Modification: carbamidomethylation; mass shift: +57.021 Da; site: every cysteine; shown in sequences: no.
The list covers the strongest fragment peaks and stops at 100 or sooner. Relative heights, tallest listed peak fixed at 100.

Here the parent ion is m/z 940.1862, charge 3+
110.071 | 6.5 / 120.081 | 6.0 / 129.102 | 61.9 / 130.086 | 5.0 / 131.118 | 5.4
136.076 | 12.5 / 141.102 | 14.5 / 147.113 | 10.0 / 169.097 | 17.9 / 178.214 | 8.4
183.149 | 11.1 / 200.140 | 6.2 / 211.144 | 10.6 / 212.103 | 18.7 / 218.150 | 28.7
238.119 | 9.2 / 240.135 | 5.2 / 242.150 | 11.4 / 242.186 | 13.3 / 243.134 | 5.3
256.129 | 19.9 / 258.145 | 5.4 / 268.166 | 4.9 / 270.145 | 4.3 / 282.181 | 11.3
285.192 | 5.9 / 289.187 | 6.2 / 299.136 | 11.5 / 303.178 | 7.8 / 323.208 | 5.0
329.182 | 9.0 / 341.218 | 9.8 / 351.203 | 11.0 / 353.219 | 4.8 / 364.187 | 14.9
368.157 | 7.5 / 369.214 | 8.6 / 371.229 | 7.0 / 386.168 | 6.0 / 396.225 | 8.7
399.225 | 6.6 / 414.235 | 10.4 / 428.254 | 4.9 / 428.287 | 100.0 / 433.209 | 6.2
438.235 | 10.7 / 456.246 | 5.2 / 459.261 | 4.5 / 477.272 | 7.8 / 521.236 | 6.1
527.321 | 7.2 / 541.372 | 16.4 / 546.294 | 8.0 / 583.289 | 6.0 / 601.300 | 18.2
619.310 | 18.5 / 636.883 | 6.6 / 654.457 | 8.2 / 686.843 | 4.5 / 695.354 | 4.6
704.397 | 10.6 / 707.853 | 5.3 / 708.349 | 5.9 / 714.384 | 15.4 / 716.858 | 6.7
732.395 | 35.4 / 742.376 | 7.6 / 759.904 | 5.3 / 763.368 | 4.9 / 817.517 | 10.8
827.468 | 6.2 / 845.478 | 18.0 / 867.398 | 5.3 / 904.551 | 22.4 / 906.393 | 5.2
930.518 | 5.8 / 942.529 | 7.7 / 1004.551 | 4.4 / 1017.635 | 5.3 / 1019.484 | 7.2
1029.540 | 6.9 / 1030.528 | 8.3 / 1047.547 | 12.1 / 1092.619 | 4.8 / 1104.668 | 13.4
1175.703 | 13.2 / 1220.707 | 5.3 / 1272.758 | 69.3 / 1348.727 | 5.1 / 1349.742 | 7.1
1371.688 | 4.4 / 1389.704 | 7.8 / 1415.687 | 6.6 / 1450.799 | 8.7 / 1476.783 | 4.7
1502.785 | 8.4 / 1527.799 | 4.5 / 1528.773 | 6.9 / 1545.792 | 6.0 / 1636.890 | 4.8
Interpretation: [Acetyl]-LKELYN[Deamidated]KDPNSSIPASLSYLIPIAK picked at isotope +1 85%
Modified residues: acetylation on the N-terminus and deamidation on N6 | Explained intensity: 49%
Assigned peaks: 428.287 = y4, 1272.758 = y12, 129.102 = y1-H2O, 218.150 = y2, 904.551 = y8, 256.129 = int. PAS, 619.310 = int. PASLSY, 541.372 = y5, 364.187 = int. LSY, 1104.668 = y10, 1175.703 = y11, 136.076 = imm(Y), 299.136 = int. PNS, 282.181 = int. IPA, 817.517 = y7, 147.113 = y1, 238.119 = int. PAS-H2O, 369.214 = int. SIPA, 654.457 = y6, 477.272 = int. LSYL, 371.229 = int. KEL, 716.858 = b12++, 636.883 = y12++, 200.140 = y2-H2O, 386.168 = int. PNSS, 1545.792 = b13, 708.349 = b12-H2O++ 13C, 707.853 = b12-H2O++, 1017.635 = y9, 456.246 = int. PASLS, 130.086 = y1-NH3, 353.219 = int. KEL-H2O

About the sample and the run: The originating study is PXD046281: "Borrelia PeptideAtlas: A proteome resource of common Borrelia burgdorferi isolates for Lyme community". Source species: Borreliella burgdorferi. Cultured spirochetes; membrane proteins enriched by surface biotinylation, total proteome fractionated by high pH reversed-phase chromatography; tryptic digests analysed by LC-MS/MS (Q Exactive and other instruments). Sample details: run type: fraction series; strain: B31-5A4; extract: total proteome, high pH reversed-phase fractionation; fraction: fraction 4.